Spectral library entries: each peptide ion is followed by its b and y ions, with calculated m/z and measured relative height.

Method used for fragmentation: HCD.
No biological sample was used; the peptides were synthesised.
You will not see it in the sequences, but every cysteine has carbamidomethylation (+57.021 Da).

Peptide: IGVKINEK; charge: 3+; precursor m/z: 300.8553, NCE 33
147.113 / 48 y1
171.113 / 3 b2
270.181 / 3 b3
276.155 / 37 y2
316.192 / 17 y5²⁺
365.727 / 4 y6²⁺
390.198 / 100 y3
394.237 / 5 y7²⁺
398.276 / 12 b4
503.282 / 96 y4
631.377 / 68 y5

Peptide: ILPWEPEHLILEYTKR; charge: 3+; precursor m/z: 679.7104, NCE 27
175.119 / 2 y1
227.175 / 18 b2
501.756 / 7 b8²⁺
558.298 / 2 b9²⁺
567.325 / 4 y4
586.843 / 2 y9²⁺
696.367 / 4 y5
699.891 / 27 y11²⁺
764.412 / 20 y12²⁺
809.452 / 11 y6
857.452 / 18 y13²⁺
905.978 / 100 y14²⁺
922.536 / 7 y7
1035.620 / 2 y8
1398.774 / 4 y11

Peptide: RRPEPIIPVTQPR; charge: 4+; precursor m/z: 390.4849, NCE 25
175.119 / 2 y1
251.143 / 1 y4²⁺
270.156 / 2 b4²⁺
272.172 / 9 y2
318.682 / 1 b5²⁺
349.203 / 7 y6²⁺
375.224 / 35 b6²⁺
400.230 / 6 y3
431.767 / 100 b7²⁺
480.293 / 4 b8²⁺
501.278 / 38 y4
529.827 / 12 b9²⁺
600.346 / 5 y5
697.399 / 8 y6
749.442 / 2 b6

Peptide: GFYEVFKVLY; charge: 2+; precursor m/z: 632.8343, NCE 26
182.081 / 100 y1
205.097 / 23 b2
295.165 / 42 y2
368.160 / 31 b3
394.234 / 4 y3
436.221 / 9 b7²⁺
485.755 / 4 b8²⁺
497.203 / 32 b4
522.329 / 21 y4
530.789 / 28 y8²⁺
542.297 / 2 b9²⁺
596.271 / 23 b5
669.397 / 60 y5
743.340 / 16 b6
768.465 / 49 y6
871.435 / 12 b7
897.508 / 34 y7
970.503 / 74 b8
1060.571 / 18 y8
1083.587 / 43 b9

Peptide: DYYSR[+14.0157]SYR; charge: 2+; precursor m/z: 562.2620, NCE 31
175.119 / 7 y1
279.098 / 8 b2
338.182 / 1 y2
341.685 / 2 y5²⁺
423.217 / 4 y6²⁺
425.214 / 3 y3
442.161 / 2 b3
504.749 / 100 y7²⁺
786.342 / 1 b6
949.405 / 4 b7

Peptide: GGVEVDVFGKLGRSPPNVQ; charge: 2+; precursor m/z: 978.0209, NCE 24
147.076 / 11 y1
214.119 / 7 b3
343.161 / 18 b4
442.230 / 14 b5
457.241 / 11 y4
554.293 / 57 y5
557.257 / 25 b6
641.325 / 21 y6
656.325 / 21 b7
699.896 / 21 y13²⁺
757.410 / 14 y14²⁺
797.426 / 11 y7
798.431 / 7 b16²⁺
803.393 / 18 b8
806.944 / 25 y15²⁺
854.448 / 46 y8
855.452 / 36 b17²⁺
860.415 / 7 b9
871.465 / 14 y16²⁺
904.986 / 100 b18²⁺
920.999 / 7 y17²⁺
949.510 / 7 y18²⁺
967.532 / 46 y9
988.510 / 11 b10
1095.627 / 11 y10
1101.594 / 32 b11
1152.648 / 50 y11
1158.615 / 7 b12
1299.717 / 46 y12
1314.716 / 21 b13
1398.785 / 14 y13
1401.749 / 39 b14
1498.801 / 7 b15
1513.812 / 21 y14

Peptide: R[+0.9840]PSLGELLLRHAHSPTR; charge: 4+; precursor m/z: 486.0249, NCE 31
175.119 / 8 y1
187.113 / 4 y3²⁺
228.134 / 7 b4²⁺
230.629 / 2 y4²⁺
299.159 / 10 y5²⁺
334.677 / 3 y6²⁺
373.219 / 26 y3
396.563 / 3 y10³⁺
434.258 / 11 y11³⁺
460.251 / 37 y4
477.272 / 14 y12³⁺
481.257 / 4 y8²⁺
496.279 / 52 y13³⁺
533.974 / 48 y14³⁺
537.799 / 32 y9²⁺
562.985 / 100 y15³⁺
589.660 / 8 b16³⁺
594.341 / 38 y10²⁺
595.336 / 53 y16³⁺
597.310 / 10 y5
650.883 / 25 y11²⁺
672.891 / 3 b12²⁺
715.405 / 11 y12²⁺
743.916 / 82 y13²⁺
800.458 / 16 y14²⁺
843.974 / 27 y15²⁺

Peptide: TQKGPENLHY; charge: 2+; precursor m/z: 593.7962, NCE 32
182.081 / 6 y1
230.114 / 65 b2
319.140 / 53 y2
358.208 / 4 b3
386.685 / 3 y6²⁺
415.230 / 9 b4
432.224 / 9 y3
479.243 / 39 y8²⁺
503.259 / 11 b9²⁺
543.272 / 3 y9²⁺
546.267 / 11 y4
755.368 / 6 b7
772.362 / 31 y6
829.384 / 100 y7
868.452 / 17 b8
957.479 / 73 y8

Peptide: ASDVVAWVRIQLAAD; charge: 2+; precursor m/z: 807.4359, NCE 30
134.045 / 10 y1
205.082 / 28 y2
274.103 / 78 b3
276.119 / 8 y3
373.172 / 85 b4
389.203 / 8 y4
472.240 / 43 b5
543.277 / 19 b6
729.357 / 15 b7
786.447 / 37 y7
885.515 / 52 y8
984.526 / 16 b9
1071.595 / 66 y9
1142.632 / 100 y10
1225.669 / 19 b11
1241.700 / 49 y11
1338.753 / 13 b12
1409.790 / 10 b13

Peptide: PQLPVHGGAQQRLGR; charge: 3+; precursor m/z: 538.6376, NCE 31
175.119 / 2 y1
226.119 / 40 b2
339.203 / 15 b3
471.765 / 5 y9²⁺
540.294 / 9 y10²⁺
557.294 / 2 b11²⁺
589.829 / 4 y11²⁺
638.355 / 100 y12²⁺
694.897 / 36 y13²⁺
758.926 / 8 y14²⁺

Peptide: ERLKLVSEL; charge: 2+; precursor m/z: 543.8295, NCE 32
132.102 / 22 y1
261.145 / 13 y2
286.151 / 10 b2
320.711 / 7 b5²⁺
348.177 / 23 y3
370.245 / 20 b6²⁺
399.235 / 7 b3
413.761 / 13 b7²⁺
447.245 / 4 y4
478.282 / 57 b8²⁺
479.308 / 17 y8²⁺
527.330 / 31 b4
640.414 / 51 b5
739.482 / 100 b6
826.515 / 27 b7
955.557 / 21 b8